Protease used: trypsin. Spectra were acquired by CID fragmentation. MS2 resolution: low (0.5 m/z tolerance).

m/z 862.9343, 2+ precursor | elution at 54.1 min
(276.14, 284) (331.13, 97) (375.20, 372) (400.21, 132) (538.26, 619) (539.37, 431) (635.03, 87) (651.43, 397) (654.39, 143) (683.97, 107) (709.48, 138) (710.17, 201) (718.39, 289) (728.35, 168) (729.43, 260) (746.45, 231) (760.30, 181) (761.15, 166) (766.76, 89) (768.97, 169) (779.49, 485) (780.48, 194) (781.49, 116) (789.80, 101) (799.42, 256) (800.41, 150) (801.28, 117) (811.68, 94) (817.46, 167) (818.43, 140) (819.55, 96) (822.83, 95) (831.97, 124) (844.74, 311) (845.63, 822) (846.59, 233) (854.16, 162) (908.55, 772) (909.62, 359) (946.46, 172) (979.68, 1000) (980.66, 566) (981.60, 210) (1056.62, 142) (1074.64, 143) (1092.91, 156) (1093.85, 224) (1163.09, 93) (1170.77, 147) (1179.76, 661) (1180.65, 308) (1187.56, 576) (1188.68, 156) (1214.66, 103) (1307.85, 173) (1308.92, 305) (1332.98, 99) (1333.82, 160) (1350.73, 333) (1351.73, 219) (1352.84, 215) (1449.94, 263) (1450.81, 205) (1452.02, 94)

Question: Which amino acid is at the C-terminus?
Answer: That is arginine (R).

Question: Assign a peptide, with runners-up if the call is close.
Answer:
#1 GMTQQSLAEQLYVTR (confidence 0.99)

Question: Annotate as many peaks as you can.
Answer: 276.14: y2, 375.20: y3, 400.21: b4-H2O, 538.26: y4, 651.43: y5, 654.39: y11^2, 718.39: y12^2 or a7, 728.35: b7-H2O, 729.43: b7-NH3, 746.45: b7, 768.97: y13^2, 779.49: y6, 780.48: y6 13C, 799.42: b8-H2O, 817.46: b8, 854.16: precursor-H2O^2, 908.55: y7, 909.62: y7 13C, 946.46: b9, 979.68: y8, 980.66: y8 13C, 1056.62: b10-H2O, 1074.64: b10, 1179.76: y10, 1180.65: y10 13C, 1187.56: b11, 1188.68: b11 13C, 1307.85: y11, 1350.73: b12, 1351.73: b12 13C, 1449.94: b13, 1450.81: b13 13C

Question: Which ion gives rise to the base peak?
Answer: The identity of the m/z 979.68 peak is y8: the last 8 residues (AEQLYVTR), charge 1+.

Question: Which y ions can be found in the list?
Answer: y2, y3, y4, y5, y6, y7, y8, y10, y11 and y13.

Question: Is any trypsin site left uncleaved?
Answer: No, none.